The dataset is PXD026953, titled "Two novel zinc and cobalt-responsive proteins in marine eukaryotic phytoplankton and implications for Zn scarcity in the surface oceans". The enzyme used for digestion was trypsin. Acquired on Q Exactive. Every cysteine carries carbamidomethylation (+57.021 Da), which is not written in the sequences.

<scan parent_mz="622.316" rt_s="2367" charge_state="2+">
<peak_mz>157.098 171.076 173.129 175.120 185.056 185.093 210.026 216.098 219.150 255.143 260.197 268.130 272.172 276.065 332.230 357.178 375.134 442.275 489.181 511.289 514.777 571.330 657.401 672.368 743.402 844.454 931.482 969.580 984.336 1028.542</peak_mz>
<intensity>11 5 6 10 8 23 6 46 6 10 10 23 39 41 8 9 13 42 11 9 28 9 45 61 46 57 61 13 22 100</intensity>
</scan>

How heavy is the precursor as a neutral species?
1242.617 Da; that is (m/z − 1.00728) times 2.

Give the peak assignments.
internal-PS-CO (157.098) | y1 (175.120) | internal-PS (185.093) | b2 (216.098) | y2-NH3 (255.143) | y2 (272.172) | internal-PSTA (357.178) | y4 (442.275) | y10++ (514.777) | y5 (571.330) | y6 (672.368) | y7 (743.402) | y8 (844.454) | y9 (931.482) | y10 (1028.542)

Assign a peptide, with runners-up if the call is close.
#1 TNPSTATEGIPR | confident, 99%